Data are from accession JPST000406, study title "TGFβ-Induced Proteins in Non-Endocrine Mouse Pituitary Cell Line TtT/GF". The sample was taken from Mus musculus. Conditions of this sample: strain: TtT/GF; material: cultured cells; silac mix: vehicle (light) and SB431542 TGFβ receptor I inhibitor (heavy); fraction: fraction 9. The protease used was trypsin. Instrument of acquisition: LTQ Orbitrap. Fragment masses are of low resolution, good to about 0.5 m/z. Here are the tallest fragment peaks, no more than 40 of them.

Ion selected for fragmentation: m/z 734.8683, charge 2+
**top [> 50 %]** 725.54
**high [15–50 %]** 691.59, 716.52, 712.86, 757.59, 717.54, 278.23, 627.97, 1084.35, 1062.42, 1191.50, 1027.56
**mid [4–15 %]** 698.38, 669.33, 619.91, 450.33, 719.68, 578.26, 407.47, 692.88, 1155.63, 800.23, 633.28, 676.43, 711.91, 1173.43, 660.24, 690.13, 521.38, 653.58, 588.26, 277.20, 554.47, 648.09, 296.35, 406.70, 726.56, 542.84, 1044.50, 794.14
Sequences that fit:
1) ITVAGQNC[+57.0215]AFEPR[+6.0201]: firm
Mods: carbamidomethylation on C8 and a heavy SILAC label on R13
Chemical formula: C56[13C]6H99N19O20S
Calculated mass: 1467.7236 Da
Intensity explained: 48%
Bond coverage: 8 of 12
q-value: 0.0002
Species: Mus musculus
Observed mass: 1467.722 Da
Stretches of unproven order: I1-T2, N7-A9, P12-R13
Labelled peaks:
m/z 278.23: y2
m/z 407.47: y3
m/z 554.47: y4
m/z 450.33: y7^2
m/z 1027.56: y8
m/z 1084.35: y9
m/z 542.84: y9^2
m/z 1155.63: y10
m/z 578.26: y10^2
m/z 627.97: y11^2
m/z 1062.42: b10
m/z 1191.50: b11
m/z 669.33: y12-H2O^2
m/z 296.35: b3-H2O
m/z 1044.50: b10-H2O
m/z 1173.43: b11-H2O
m/z 725.54: precursor-H2O^2